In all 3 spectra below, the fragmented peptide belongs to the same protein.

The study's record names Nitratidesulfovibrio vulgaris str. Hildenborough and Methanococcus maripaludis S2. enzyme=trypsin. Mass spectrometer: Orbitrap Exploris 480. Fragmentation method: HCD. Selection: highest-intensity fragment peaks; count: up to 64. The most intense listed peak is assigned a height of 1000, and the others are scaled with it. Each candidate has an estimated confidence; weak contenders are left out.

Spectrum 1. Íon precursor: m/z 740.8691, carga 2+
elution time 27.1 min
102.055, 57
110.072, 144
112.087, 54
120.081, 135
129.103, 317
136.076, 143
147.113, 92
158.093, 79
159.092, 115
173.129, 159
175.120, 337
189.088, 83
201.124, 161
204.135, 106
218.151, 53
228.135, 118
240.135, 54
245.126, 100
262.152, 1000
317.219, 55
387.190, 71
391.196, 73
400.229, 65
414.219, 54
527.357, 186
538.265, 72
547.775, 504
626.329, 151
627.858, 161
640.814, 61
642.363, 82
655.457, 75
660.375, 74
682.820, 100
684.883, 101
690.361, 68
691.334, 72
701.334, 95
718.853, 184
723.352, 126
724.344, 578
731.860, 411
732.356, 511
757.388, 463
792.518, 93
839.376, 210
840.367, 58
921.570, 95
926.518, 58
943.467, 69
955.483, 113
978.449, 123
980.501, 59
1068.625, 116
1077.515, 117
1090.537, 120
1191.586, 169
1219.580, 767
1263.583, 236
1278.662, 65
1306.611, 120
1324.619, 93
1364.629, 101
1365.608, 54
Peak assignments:
y1 +R 175.120
y2 +S 262.152
y3 +E 391.196
y4 +F 538.265
y5 +W 724.344
y6 +D 839.376
y8²⁺ +VR 547.775
y10²⁺ +GE 640.814
y11²⁺ +T 691.334
b2 +VT 201.124
b4 +GE 387.190
b6 +VR 642.363
b7 +D 757.388
b8 +W 943.467
b9 +F 1090.537
b10 +E 1219.580
b11 +S 1306.611
y1-NH3 158.093
y2-NH3 245.126
y7-NH3 978.449
y8-NH3 1077.515
y10-NH3 1263.583
y11-NH3 1364.629
y11-NH3²⁺ 682.820
b3-H2O 240.135
a2 173.129
a10 1191.586
prec-H2O²⁺ 731.860
prec-NH3²⁺ 732.356
imm(E) 102.055
imm(R-NH3) 112.087
imm(F) 120.081
imm(W) 159.092
Candidates:
- VTGEVRDWFESR	very high
Apparently also in the isolation window: LNWFEHKPLLGK (2+, m/z 741.42): y1 147.113, y2 204.135, b2 228.135, y3 317.219, y5 527.357, y6 655.457, y7 792.518, b7 955.483, y9 1068.625

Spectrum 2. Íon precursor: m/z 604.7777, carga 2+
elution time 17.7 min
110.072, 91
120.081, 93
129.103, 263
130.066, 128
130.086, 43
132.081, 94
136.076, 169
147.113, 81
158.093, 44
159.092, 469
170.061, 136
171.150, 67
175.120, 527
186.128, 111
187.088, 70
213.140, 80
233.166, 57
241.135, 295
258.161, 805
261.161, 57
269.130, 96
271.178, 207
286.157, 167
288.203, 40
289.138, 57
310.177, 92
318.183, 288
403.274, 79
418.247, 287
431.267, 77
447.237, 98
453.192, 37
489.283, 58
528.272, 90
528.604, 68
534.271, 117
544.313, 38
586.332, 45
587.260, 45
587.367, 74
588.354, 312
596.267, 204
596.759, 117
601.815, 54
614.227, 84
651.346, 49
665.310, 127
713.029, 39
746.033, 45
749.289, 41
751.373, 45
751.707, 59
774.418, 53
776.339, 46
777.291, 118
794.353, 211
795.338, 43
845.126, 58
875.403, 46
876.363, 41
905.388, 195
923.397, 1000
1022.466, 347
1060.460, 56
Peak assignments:
y1 +K 147.113
y2 +Y 310.177
y3 +H 447.237
y4 +S 534.271
y5 +M 665.310
y6 +E 794.353
y7 +E 923.397
y8 +V 1022.466
b2 +WV 286.157
y1-H2O 129.103
y1-NH3 130.086
y6-H2O 776.339
y7-H2O 905.388
y7-H2O²⁺ 453.192
a2 258.161
prec-NH3²⁺ 596.267
imm(H) 110.072
imm(Y) 136.076
imm(W) 159.092
Candidates:
- WVEEMSHYK	very high

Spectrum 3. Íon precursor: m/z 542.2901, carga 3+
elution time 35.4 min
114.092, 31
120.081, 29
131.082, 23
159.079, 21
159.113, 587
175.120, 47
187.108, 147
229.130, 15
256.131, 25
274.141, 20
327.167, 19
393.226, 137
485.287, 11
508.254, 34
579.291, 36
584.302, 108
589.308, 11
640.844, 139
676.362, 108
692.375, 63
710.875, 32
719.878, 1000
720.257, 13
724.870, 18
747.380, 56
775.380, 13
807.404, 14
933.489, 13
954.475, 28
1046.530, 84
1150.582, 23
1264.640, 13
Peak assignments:
y1 +R 175.120
y3 +FA 393.226
y4 +D 508.254
y5 +A 579.291
y6 +L 692.375
y7 +D 807.404
y8 +F 954.475
y10²⁺ +GR 584.302
y11²⁺ +L 640.844
y12²⁺ +A 676.362
y13²⁺ +S 719.878
b2 +SV 187.108
b3 +S 274.141
b9 933.489
y2-NH3 229.130
y13-H2O²⁺ 710.875
b3-H2O 256.131
b4-H2O 327.167
a2 159.113
imm(F) 120.081
Candidates:
- SVSALGRFDLADFAR	very high

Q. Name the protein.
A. ADP-ribosylglycohydrolase family protein (DVU_3282, Q725Z2, Nitratidesulfovibrio vulgaris).

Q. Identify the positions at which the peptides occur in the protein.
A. SVSALGRFDLADFAR (70-84), WVEEMSHYK (86-94), VTGEVRDWFESR (288-299).

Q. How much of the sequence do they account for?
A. Covered: 36 of 299 residues = 12%.